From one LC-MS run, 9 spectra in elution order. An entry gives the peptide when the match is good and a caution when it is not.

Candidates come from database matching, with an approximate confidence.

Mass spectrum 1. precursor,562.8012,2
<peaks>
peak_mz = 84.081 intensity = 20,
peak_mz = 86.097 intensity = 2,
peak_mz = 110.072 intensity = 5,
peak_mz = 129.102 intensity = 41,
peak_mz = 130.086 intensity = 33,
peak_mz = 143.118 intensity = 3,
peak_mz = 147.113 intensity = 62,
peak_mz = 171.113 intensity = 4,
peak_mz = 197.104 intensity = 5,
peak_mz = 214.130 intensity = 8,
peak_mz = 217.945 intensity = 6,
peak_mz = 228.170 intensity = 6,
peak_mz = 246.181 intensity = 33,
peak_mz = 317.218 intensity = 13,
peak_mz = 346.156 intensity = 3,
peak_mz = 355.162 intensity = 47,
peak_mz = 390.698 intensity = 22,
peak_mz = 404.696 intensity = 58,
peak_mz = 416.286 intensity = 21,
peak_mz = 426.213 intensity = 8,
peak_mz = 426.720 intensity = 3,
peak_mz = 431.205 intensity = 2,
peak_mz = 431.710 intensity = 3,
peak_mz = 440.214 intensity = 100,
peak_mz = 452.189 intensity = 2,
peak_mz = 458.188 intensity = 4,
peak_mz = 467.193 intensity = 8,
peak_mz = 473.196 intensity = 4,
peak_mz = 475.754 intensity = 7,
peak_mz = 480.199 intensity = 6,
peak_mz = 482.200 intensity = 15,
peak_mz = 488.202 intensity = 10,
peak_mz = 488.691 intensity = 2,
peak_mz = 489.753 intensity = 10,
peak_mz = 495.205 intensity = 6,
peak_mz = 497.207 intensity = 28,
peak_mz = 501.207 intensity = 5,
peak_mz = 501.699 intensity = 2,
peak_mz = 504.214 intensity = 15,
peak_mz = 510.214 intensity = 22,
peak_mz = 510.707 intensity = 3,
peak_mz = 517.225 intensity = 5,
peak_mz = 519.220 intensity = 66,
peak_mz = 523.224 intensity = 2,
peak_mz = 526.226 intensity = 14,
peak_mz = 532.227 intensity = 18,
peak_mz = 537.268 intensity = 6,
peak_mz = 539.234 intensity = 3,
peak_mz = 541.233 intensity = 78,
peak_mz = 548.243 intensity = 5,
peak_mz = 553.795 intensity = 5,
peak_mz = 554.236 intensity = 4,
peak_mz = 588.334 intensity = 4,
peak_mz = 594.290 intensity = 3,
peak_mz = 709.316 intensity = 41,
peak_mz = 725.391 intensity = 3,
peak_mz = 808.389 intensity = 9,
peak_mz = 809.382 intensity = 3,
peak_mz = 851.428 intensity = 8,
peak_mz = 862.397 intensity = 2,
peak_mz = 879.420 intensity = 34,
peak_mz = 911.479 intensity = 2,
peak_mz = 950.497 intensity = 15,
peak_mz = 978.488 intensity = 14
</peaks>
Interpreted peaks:
147.11	y1
246.18	y2
317.22	y3
416.29	y4
588.33	y6
725.39	y7
911.48	y8
214.13	b2
537.27	b4
594.29	b5
709.32	b6
355.16	b6^2+
808.39	b7
404.70	b7^2+
879.42	b8
440.21	b8^2+
978.49	b9
489.75	b9^2+
129.10	y1-H2O
130.09	y1-NH3
228.17	y2-H2O
197.10	b2-NH3
346.16	b6-H2O^2+
862.40	b8-NH3
431.21	b8-H2O^2+
851.43	a8
950.50	a9
553.80	precursor-H2O^2+
143.12	int(VA-CO)
171.11	int(VA)
84.08	K-NH3 immonium
110.07	H immonium
Plausible peptides:
* GRWHGDVAVK, very strong

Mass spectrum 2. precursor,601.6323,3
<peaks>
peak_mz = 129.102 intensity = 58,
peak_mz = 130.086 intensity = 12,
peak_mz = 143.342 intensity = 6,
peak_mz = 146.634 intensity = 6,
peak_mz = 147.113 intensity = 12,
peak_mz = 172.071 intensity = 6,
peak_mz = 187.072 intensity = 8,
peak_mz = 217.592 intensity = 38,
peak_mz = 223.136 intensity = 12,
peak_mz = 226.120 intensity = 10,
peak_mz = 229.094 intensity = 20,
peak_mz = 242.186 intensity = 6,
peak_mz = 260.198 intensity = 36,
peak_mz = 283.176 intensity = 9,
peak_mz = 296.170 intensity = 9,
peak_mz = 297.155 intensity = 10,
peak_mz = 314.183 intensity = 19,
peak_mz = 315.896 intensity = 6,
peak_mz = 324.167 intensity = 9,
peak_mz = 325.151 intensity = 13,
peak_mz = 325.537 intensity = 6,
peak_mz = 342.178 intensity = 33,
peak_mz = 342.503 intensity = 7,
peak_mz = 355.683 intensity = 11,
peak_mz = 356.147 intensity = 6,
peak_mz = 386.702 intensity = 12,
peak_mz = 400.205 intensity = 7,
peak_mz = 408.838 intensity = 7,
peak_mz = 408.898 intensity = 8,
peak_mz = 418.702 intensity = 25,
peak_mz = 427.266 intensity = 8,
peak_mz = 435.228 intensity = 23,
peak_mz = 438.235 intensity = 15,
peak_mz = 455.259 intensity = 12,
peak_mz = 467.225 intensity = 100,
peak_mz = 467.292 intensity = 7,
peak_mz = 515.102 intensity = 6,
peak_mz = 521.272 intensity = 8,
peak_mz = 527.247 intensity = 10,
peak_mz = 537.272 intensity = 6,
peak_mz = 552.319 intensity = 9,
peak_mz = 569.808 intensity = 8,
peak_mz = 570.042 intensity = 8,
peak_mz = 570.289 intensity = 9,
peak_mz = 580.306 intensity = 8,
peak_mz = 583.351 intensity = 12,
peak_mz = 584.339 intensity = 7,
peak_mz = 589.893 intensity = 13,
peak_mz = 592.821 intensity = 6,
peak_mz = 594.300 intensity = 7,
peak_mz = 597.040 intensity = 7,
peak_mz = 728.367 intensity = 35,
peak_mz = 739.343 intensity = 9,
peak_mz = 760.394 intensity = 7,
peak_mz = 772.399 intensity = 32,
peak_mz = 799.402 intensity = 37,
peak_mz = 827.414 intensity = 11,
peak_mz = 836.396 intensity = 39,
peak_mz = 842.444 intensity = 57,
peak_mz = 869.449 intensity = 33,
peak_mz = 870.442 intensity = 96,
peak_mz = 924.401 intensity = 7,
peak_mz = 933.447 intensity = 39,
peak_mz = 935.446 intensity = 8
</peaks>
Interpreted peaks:
739.34	y7
836.40	y8
418.70	y8^2+
933.45	y9
467.23	y9^2+
570.29	b5
728.37	b7
799.40	b8
400.21	b8^2+
870.44	b9
772.40	y8-CH4SO
386.70	y8-CH4SO^2+
869.45	y9-CH4SO
435.23	y9-CH4SO^2+
355.68	b7-H2O^2+
842.44	a9
226.12	int(PAG)
297.16	int(GAAP)
Plausible peptides:
* RNTTPTGAAPPAGM[Oxidation]TSTR, strong

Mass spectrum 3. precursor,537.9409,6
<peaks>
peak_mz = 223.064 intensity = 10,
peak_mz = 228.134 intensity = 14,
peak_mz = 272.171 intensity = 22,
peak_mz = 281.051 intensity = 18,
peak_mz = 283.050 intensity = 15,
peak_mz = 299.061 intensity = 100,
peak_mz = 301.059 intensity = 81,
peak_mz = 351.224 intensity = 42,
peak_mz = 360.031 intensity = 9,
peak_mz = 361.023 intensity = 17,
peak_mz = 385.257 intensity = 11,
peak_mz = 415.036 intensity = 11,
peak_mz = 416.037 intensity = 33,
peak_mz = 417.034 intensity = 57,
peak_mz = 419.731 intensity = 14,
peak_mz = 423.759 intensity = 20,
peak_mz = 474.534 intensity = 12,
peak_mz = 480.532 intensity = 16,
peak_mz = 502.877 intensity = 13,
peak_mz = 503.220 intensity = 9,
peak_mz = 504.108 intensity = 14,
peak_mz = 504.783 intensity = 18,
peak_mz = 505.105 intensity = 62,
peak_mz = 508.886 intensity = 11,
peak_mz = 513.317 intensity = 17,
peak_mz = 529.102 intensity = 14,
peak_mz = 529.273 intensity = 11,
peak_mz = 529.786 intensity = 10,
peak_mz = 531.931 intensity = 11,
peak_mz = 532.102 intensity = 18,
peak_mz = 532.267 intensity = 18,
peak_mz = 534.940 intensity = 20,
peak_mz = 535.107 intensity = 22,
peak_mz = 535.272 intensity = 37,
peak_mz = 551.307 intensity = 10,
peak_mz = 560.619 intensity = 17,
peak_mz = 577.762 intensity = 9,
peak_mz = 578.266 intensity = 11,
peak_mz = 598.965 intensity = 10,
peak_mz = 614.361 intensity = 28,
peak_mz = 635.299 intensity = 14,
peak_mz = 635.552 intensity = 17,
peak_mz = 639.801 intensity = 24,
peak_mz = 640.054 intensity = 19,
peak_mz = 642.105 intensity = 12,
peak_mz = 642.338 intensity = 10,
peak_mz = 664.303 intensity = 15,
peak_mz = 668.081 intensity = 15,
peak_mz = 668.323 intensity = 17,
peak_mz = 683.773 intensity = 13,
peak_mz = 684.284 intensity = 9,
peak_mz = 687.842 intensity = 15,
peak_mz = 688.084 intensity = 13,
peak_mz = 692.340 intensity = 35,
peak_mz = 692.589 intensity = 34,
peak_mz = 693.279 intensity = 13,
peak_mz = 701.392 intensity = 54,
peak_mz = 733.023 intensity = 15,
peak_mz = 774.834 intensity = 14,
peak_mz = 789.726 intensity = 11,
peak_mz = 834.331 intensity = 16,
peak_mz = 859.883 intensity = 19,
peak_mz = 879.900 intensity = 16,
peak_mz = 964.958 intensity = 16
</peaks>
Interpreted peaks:
272.17	y2
385.26	y3
513.32	y4
614.36	y5
701.39	y6
419.73	y7^2+
504.78	y9^2+
560.62	y15^3+
598.97	y16^3+
668.32	b18^3+
534.94	precursor-H2O^6+
535.11	precursor-NH3^6+
535.27	precursor-NH3^6+ M+1
Plausible peptides:
* QLSKPLSERTNSSDSERSPDLGHSTQIPR, strong

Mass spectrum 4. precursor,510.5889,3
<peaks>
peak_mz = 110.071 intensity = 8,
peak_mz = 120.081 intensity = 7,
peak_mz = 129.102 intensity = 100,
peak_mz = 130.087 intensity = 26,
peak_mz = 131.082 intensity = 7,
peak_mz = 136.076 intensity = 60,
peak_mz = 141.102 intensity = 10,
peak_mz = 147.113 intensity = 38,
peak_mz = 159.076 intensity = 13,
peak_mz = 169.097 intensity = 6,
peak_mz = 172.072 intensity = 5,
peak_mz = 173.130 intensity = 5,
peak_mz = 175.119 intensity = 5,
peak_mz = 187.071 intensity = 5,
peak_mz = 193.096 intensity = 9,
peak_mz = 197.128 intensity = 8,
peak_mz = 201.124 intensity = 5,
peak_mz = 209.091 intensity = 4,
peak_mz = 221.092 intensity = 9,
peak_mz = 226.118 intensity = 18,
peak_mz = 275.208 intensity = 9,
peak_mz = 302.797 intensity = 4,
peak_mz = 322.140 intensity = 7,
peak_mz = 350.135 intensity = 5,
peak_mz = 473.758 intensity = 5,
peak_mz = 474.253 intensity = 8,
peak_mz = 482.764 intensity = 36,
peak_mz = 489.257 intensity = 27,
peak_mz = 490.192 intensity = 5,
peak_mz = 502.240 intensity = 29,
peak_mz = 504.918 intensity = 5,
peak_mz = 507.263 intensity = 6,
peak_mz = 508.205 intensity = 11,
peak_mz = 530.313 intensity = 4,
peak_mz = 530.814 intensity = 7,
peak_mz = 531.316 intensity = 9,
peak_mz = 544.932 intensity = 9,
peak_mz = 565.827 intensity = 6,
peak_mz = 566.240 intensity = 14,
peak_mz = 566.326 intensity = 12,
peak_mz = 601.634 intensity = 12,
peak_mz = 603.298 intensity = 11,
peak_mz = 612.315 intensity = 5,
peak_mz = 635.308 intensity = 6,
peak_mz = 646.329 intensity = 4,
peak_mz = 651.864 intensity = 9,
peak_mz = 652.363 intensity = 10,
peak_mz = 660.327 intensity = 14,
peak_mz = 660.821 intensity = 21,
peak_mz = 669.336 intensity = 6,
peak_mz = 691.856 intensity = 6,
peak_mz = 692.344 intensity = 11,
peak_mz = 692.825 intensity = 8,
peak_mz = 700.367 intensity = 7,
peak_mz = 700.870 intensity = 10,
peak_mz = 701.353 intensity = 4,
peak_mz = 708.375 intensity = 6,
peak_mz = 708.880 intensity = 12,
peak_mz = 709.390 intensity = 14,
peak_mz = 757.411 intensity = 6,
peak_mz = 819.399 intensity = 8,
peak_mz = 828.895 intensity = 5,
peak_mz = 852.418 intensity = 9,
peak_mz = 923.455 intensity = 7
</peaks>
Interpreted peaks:
147.11	y1
131.08	y2^2+
482.76	y8^2+
566.24	b4
635.31	b10^2+
129.10	y1-H2O
130.09	y1-NH3
473.76	y8-H2O^2+
474.25	y8-NH3^2+
502.24	b4-CH4SO
489.26	precursor-CH4SO^3+
504.92	precursor-NH3^3+
120.08	F immonium
Plausible peptides:
* RM[Oxidation]FDERIFTGNK, strong

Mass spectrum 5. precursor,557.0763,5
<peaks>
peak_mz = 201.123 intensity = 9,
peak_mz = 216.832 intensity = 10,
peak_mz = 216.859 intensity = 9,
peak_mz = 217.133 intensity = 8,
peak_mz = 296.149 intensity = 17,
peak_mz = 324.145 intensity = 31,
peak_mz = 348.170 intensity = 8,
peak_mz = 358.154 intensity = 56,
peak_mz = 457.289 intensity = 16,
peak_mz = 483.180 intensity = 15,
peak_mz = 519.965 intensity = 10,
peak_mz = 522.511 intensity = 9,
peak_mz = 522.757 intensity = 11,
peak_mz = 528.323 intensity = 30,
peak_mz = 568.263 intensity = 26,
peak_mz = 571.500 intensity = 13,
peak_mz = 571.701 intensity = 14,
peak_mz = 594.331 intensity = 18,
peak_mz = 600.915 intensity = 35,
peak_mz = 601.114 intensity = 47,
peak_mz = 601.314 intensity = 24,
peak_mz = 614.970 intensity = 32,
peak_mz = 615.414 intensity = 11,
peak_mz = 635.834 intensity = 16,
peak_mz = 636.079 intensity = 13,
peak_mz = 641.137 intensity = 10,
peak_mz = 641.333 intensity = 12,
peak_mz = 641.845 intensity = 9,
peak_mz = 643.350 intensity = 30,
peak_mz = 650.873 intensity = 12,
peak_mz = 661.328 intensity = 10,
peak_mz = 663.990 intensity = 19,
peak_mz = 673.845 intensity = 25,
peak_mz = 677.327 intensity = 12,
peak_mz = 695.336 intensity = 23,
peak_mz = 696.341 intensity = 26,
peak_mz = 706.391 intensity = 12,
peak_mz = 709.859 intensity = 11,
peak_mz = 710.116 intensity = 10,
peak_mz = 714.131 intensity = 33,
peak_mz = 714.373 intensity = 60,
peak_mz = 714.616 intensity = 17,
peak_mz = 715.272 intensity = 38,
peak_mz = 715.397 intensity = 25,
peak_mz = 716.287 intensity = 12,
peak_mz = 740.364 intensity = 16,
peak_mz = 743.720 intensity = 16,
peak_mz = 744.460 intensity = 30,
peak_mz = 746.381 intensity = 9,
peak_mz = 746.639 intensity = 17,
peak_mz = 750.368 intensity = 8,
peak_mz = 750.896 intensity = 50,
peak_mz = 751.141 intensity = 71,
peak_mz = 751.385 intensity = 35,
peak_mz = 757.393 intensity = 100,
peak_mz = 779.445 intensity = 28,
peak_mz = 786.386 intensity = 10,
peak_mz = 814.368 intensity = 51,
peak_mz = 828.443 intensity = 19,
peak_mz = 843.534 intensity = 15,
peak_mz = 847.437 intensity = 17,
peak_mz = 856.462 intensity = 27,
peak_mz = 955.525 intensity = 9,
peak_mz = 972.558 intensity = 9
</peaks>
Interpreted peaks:
614.97	y15^3+
663.99	y16^3+
696.34	y17^3+
695.34	b6
348.17	b6^2+
201.12	y2-NH3
217.13	b4-H2O^2+
677.33	b6-H2O
Plausible peptides:
* LVHTEDPFTDEHKERQEVEMLAK, weak
Likely interfering peptide: HWPFM[Oxidation]VVNDAGRPK (3+, m/z 557.28): b2 324.15, y4 457.29, y5 528.32, b4 568.26, y6 643.35, y7 757.39, b6 814.37, y8 856.46, y9 955.53

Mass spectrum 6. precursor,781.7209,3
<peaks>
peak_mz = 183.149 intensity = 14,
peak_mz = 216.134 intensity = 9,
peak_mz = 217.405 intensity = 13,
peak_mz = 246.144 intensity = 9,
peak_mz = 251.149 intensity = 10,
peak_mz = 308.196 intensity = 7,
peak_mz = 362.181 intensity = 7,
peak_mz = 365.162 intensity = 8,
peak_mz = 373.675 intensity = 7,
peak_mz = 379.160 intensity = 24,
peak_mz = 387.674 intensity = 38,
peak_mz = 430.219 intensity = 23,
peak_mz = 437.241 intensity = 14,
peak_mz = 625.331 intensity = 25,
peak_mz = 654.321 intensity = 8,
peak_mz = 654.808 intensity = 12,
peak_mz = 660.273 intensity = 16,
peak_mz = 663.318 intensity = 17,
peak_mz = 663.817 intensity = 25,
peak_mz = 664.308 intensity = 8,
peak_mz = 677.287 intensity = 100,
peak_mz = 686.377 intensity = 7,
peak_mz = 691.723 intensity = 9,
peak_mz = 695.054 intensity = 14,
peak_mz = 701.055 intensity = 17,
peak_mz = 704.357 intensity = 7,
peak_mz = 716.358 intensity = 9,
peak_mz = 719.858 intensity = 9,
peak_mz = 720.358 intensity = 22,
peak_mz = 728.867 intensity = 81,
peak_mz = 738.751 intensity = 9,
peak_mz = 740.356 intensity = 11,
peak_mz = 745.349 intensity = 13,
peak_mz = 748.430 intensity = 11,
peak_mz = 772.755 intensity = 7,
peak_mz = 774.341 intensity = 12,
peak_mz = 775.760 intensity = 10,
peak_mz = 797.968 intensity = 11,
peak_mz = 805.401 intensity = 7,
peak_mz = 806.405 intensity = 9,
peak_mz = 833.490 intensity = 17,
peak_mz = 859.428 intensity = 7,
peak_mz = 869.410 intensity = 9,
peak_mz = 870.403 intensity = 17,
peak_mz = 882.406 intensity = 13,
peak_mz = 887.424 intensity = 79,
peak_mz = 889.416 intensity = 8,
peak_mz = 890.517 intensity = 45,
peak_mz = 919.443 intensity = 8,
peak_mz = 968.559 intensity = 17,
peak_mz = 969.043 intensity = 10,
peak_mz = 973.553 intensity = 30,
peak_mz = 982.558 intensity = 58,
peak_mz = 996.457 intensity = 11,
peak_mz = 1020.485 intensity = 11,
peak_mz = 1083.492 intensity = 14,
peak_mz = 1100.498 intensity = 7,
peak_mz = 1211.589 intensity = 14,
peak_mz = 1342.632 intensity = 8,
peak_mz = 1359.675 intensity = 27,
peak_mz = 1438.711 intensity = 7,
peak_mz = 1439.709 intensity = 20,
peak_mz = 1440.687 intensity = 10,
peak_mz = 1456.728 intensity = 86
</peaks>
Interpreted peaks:
246.14	y2
704.36	y6
805.40	y7
919.44	y8
1020.49	y9
1359.68	y12
1456.73	y13
728.87	y13^2+
677.29	b6
774.34	b7
387.67	b7^2+
887.42	b8
1438.71	y13-H2O
1439.71	y13-NH3
719.86	y13-H2O^2+
720.36	y13-NH3^2+
379.16	b7-NH3^2+
869.41	b8-H2O
870.40	b8-NH3
859.43	a8
216.13	int(SK)
308.20	int(PLP)
437.24	int(PPLE)
Plausible peptides:
* FDKDGNPLPPLETNTENSKNL, strong

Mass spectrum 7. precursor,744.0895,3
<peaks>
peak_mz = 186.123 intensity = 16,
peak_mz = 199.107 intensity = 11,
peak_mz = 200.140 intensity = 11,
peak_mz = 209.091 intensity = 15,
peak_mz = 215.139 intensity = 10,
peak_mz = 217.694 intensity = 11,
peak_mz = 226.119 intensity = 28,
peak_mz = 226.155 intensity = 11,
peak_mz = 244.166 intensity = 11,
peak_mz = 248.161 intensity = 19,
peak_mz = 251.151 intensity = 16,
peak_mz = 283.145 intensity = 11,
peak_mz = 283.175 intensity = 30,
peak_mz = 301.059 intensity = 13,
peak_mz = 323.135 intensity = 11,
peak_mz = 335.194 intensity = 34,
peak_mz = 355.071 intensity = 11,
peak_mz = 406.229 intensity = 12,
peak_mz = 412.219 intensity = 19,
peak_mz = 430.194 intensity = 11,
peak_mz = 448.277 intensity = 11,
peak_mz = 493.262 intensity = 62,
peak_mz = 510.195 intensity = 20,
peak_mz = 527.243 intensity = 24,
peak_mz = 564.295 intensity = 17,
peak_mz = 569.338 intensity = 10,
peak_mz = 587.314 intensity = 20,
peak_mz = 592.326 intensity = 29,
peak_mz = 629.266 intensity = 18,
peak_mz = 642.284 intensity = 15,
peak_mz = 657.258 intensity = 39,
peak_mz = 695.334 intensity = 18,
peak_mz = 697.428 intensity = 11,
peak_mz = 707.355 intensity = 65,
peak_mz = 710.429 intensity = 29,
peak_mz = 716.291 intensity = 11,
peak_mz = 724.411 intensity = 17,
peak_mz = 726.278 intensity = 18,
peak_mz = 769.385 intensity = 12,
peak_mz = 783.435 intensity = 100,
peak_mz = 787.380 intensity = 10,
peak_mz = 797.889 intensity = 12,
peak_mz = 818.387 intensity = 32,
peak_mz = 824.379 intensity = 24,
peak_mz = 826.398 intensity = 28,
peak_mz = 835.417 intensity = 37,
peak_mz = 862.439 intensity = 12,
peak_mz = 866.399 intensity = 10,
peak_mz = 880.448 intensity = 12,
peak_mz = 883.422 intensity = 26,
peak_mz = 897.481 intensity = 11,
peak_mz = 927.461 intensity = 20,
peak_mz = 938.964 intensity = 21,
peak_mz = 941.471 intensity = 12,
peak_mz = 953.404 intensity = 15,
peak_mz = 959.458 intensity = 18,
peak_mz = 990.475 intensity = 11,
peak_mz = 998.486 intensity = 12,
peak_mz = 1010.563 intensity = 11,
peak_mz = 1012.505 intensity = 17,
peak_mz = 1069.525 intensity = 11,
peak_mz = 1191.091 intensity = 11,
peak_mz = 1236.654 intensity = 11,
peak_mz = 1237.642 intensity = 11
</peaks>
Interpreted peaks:
587.31	y5
783.44	y7
1010.56	y9
1236.65	y11
569.34	b5
697.43	b6
724.41	b13^2+
Plausible peptides:
* RLEGLKPLSPENLPVPEVSR, strong

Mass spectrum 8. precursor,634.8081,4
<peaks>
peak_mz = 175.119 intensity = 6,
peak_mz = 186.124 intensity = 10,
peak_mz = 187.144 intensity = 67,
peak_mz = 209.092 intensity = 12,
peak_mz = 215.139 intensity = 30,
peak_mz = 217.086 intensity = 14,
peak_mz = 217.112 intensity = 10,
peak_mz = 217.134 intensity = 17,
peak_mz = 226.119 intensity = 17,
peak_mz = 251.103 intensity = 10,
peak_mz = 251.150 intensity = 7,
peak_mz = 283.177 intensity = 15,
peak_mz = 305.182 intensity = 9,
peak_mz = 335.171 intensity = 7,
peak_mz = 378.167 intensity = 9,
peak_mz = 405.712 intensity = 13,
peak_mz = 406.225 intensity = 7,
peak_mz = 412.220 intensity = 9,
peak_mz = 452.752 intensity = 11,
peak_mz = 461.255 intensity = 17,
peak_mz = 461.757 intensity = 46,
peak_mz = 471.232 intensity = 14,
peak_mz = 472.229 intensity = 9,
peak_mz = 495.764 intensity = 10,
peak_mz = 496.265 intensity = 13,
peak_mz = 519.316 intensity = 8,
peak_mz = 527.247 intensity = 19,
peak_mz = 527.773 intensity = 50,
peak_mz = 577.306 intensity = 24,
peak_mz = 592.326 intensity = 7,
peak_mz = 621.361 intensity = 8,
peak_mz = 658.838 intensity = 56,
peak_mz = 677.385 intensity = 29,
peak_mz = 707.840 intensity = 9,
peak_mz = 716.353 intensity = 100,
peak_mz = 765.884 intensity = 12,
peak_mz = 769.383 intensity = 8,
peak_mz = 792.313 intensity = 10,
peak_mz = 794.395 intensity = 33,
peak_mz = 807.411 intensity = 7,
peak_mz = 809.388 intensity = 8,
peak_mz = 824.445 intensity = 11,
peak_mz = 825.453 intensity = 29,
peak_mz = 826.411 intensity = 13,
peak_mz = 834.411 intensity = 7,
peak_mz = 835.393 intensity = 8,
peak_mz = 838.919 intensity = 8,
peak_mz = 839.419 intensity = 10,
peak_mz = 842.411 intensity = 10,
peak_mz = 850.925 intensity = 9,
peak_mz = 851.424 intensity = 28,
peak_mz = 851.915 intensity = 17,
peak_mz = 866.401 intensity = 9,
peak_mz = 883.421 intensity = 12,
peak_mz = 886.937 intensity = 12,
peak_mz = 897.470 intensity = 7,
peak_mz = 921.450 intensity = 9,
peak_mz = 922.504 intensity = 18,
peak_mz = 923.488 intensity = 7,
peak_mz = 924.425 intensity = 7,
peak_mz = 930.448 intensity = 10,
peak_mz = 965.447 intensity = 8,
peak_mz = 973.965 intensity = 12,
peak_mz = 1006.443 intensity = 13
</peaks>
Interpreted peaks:
175.12	y1
405.71	y7^2+
471.23	y8^2+
527.77	y9^2+
577.31	y10^2+
658.84	y11^2+
716.35	y12^2+
765.88	y13^2+
794.40	y14^2+
851.42	y15^2+
886.94	y16^2+
930.45	y17^2+
973.97	y18^2+
215.14	b2
835.39	b8
1006.44	b10
924.43	y8-NH3
707.84	y12-NH3^2+
842.41	y15-H2O^2+
921.45	y17-H2O^2+
965.45	y18-NH3^2+
187.14	a2
378.17	int(VDY)
Plausible peptides:
* TIIDM[Oxidation]SSANGVDYVIMGMPHRGR, very strong

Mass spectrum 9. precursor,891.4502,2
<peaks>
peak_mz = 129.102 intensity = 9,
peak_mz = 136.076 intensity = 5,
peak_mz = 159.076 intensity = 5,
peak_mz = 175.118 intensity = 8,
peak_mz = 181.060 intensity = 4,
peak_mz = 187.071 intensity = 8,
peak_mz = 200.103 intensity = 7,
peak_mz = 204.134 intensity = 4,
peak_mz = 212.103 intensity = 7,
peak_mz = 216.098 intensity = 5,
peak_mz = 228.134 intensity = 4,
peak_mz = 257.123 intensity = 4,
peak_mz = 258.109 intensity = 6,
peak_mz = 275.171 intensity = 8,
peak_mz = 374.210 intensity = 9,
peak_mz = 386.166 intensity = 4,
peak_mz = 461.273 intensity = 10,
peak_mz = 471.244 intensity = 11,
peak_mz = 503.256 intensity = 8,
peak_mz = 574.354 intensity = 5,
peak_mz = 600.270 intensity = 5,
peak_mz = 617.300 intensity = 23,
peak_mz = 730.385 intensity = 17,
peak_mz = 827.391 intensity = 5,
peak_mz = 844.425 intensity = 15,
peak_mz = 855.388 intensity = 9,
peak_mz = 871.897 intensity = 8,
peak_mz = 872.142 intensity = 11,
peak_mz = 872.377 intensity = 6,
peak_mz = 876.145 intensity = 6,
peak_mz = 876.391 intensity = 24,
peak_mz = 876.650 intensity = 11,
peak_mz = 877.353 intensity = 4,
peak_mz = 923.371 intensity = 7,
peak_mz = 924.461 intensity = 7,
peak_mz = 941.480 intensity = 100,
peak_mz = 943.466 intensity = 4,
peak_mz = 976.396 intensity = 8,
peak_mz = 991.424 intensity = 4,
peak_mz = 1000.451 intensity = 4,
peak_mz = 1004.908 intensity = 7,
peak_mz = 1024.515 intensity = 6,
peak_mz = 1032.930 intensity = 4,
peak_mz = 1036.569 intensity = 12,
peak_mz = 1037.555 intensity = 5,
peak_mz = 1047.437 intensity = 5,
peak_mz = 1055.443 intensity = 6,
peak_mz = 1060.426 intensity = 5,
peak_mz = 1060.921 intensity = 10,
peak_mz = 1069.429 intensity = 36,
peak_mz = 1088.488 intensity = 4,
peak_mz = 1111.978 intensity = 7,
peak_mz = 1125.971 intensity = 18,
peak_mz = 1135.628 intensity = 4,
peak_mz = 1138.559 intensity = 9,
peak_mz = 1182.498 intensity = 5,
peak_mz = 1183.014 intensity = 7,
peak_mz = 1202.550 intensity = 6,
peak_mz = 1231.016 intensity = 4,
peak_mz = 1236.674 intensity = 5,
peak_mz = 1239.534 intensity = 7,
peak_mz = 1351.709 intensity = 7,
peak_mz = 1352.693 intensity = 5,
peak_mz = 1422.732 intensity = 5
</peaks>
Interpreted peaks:
204.13	y2
275.17	y3
461.27	y5
574.35	y6
1036.57	y10
1135.63	y11
1236.67	y12
1351.71	y13
1422.73	y14
129.10	y1-H2O
Plausible peptides:
* GSSQADTVDFSIISVAGK, strong

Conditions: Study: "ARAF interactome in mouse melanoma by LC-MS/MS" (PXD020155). Sampled organism(s): Mus musculus. Sample details: strain: NRAS-mutated mouse melanoma cells; material: cultured melanoma cells; medium: HAM F-12 with 10% fetal bovine serum; extract: anti-ARAF immunoprecipitation, on-bead tryptic digest. Enzymatic digestion was performed using trypsin. MS instrument: Q Exactive HF-X | fragmentation: HCD.